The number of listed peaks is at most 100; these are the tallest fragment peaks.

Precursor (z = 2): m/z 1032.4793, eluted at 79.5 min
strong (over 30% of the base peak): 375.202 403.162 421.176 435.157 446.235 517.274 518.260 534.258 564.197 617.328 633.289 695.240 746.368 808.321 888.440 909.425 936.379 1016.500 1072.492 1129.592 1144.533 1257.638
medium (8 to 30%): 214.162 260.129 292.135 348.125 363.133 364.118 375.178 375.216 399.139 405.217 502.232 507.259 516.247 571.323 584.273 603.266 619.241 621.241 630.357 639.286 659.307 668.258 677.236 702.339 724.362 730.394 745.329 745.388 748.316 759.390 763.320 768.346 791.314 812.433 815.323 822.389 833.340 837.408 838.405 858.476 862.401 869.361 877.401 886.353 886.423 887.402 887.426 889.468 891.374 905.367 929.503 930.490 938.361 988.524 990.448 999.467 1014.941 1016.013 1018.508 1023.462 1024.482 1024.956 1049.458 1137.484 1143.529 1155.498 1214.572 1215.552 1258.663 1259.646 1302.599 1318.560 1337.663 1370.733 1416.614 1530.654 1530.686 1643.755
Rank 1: EYQLNDSAAYYLN(deam)DLDR - 90%
Modified residues: deamidation on N13
Molecular formula: C90H130N22O34
Calculated mass: 2062.9120 Da
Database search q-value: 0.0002
Order taken from the database: E1-Y2, D14-R17
Fragment ions:
421.176: b3
403.162: b3-H2O
746.368: y6
909.425: y7
633.289: y5
534.258: b4
1072.492: y8
518.260: y4
1143.529: y9
833.340: b7-NH3
1214.572: y10
1416.614: y12
877.401: y15-H2O^2
1530.686: y13
405.217: internal-YQL
745.329: b6-H2O
1155.498: b10
516.247: b4-H2O
822.389: y14^2
1023.462: precursor-H2O^2
1318.560: b11
763.320: b6
1643.755: y14
886.423: y15^2
1137.484: b10-H2O

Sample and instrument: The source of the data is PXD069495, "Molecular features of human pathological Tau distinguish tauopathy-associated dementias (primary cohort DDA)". Sample origin: Homo sapiens. Sample conditions: material: cerebral cortex; clinical group: Alzheimer disease; extract: sarkosyl-insoluble fraction. Enzymatic digestion was performed using trypsin. Acquired on timsTOF Pro.